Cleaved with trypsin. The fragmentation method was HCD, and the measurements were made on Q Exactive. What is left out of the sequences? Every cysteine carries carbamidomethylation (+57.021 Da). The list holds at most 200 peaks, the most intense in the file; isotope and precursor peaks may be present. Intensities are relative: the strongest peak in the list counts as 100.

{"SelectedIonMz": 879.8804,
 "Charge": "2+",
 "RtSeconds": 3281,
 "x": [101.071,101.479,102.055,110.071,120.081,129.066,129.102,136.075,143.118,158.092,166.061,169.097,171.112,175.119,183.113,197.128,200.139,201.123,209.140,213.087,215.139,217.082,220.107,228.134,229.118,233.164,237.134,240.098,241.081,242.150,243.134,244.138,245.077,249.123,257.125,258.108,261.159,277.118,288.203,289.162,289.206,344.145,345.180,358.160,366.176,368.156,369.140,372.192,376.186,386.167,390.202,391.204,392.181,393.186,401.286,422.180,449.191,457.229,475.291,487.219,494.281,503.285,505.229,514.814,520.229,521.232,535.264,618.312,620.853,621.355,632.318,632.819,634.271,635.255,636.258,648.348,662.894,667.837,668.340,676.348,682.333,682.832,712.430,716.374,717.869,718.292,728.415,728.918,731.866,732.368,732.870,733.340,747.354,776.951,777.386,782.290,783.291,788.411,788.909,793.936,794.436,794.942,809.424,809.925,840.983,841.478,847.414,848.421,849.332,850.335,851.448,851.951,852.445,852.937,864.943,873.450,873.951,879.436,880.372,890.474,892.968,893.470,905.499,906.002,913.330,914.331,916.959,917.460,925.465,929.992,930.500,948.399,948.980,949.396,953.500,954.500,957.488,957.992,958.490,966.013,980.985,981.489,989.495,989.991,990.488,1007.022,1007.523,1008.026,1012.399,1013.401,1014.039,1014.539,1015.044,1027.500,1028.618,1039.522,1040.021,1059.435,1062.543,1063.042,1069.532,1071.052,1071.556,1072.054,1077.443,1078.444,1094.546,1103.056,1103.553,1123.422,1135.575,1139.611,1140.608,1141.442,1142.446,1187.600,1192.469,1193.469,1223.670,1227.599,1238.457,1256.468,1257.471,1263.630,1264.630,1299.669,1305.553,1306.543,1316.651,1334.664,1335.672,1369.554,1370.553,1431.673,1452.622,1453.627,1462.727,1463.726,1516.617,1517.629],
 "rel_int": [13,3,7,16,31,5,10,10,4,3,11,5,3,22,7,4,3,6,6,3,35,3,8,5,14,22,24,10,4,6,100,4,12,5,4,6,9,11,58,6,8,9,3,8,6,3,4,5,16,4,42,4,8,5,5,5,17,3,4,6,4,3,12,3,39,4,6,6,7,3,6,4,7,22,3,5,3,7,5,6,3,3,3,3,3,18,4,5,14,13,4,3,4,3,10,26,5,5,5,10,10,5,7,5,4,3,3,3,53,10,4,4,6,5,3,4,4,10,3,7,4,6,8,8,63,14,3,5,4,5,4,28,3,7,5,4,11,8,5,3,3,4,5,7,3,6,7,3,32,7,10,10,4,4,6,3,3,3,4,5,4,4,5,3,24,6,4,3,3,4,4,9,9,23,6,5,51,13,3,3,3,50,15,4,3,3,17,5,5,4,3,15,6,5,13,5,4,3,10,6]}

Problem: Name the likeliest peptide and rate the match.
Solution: IEFLDEVMM(ox)DACNR [95%]

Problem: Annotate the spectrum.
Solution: E immonium (102.055); F immonium (120.081); y1-NH3+ (158.092); y1+ (175.119); a2+ (215.139); b2+ (243.134); b2+ isotope (244.138); y2+ (289.162); internal DEV (344.145); internal LDE (358.160); b3-H2O+ (372.192); internal FLD (376.186); b3+ (390.202); b3+ isotope (391.204); y3+ (449.191); internal LDEV (457.229); a4+ (475.291); b4+ (503.285); internal EFLD (505.229); y4+ (520.229); y4+ isotope (521.232); b5+ (618.312); y5+ (635.255); y5+ isotope (636.258); y6-CH4SO+ (718.292); b6+ (747.354); y6+ (782.290); y6+ isotope (783.291); y7-CH4SO+ (849.332); y7-CH4SO+ isotope (850.335); y7+ (913.330); y7+ isotope (914.331); y8-CH4SO+ (948.399); y8-CH4SO+ isotope (949.396); y8+ (1012.399); y8+ isotope (1013.401); y9-CH4SO+ (1077.443); y9-CH4SO+ isotope (1078.444); y9-H2O+ (1123.422); y9+ (1141.442); y9+ isotope (1142.446); y10-CH4SO+ (1192.469); y10-CH4SO+ isotope (1193.469); y10-H2O+ (1238.457); y10+ (1256.468); y10+ isotope (1257.471); y11-CH4SO+ (1305.553); y11+ (1369.554); y11+ isotope (1370.553); y12-CH4SO+ (1452.622); y12-CH4SO+ isotope (1453.627); y12+ (1516.617); y12+ isotope (1517.629)